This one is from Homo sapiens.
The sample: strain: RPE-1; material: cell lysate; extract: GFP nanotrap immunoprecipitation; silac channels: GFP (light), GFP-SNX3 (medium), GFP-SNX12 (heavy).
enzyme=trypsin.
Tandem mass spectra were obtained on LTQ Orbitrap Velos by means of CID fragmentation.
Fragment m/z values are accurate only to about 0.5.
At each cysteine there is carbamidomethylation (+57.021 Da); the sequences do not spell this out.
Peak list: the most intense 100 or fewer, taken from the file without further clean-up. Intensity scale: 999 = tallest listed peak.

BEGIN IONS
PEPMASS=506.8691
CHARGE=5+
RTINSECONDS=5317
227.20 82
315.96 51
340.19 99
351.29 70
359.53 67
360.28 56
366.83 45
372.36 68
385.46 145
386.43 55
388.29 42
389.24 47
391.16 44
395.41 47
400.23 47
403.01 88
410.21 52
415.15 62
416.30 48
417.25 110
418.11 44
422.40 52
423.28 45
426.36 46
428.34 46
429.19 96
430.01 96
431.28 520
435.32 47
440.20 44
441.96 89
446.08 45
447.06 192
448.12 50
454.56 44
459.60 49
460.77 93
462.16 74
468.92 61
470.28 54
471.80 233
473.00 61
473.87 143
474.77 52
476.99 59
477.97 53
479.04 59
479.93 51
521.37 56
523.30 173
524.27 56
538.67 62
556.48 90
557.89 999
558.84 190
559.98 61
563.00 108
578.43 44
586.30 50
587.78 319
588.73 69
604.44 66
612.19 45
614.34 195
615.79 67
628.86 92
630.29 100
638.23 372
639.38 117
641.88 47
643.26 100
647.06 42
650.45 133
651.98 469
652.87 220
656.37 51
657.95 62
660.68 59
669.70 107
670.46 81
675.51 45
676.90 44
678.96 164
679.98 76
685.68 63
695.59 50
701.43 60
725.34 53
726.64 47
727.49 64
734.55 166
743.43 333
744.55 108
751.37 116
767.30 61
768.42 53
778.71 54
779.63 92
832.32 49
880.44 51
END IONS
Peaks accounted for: 767.30 is y6; 880.44 is y7 +I; 557.89 is y9^2 +PH; 614.34 is y10^2 +L; 678.96 is y11^2 +E; 743.43 is y12^2 +E; 417.25 is b3 +HR[Label:13C(6)15N(4)]L; 701.43 is b6 +VNA; 431.28 is b7^2 +C; 523.30 is b9^2 +LA; 587.78 is b10^2 +E; 643.26 is b11-H2O^2; 630.29 is y5 or b5
First choice: HR[Label:13C(6)15N(4)]LVNACLAEELPHIHAFEQK[Label:13C(6)15N(2)] (prob. 99%)
Modifications: a heavy SILAC label on R2 and a heavy SILAC label on K21; Chemical formula: C99[13C]12H174N28[15N]6O31S; Theoretical neutral mass: 2529.3030 Da; Source protein: BolA-like protein 2 (BOLA2, Q9H3K6); Protein's organism: Homo sapiens; Neutral mass: 2529.309 Da